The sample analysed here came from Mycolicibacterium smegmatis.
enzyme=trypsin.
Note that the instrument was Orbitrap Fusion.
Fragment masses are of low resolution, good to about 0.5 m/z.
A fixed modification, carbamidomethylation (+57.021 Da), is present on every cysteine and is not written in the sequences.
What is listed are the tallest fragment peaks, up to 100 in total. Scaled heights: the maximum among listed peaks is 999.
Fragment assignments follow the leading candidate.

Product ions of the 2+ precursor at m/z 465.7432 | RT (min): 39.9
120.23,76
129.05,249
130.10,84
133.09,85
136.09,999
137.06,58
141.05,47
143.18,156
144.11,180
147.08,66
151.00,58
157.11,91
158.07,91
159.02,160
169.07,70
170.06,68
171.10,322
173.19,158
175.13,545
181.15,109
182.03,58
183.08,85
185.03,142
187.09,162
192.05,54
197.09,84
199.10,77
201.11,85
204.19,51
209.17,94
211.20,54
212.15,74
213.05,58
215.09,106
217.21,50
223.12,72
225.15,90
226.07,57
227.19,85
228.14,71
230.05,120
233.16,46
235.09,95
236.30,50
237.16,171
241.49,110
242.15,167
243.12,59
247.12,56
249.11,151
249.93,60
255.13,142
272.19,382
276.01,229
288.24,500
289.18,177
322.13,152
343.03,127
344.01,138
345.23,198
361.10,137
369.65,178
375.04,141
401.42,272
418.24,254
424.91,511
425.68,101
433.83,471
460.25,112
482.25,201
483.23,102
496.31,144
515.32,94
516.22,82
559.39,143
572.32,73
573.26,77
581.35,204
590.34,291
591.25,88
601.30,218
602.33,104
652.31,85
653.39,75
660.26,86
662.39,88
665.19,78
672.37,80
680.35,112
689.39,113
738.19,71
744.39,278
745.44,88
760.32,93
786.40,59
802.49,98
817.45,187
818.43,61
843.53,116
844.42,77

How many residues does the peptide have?
9 amino acid residues.

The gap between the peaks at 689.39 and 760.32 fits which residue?
Observed 70.93, residue mass 71.04, matched to alanine (A).

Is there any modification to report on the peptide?
The answer is no.

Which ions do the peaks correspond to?
175.13 y1 | 361.10 y2 | 418.24 y3 | 590.34 y5 | 689.39 y6 | 345.23 y6++ | 760.32 y7 | 817.45 y8 | 171.10 b2 | 242.15 b3 | 157.11 y1-H2O | 572.32 y5-H2O | 573.26 y5-NH3 | 672.37 y6-NH3 | 143.18 a2 | 159.02 W immonium | 591.25 y5 iso1 | 818.43 y8 iso1

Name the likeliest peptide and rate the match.
LGAVGDGWR
Certainty: 99%

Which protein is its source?
Acyl-CoA dehydrogenase (MSMEI_6406, I7GB42), residues 216 to 224.

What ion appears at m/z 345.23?
mz=345.23; ion=y6++; description=the last 6 residues (VGDGWR), charge 2+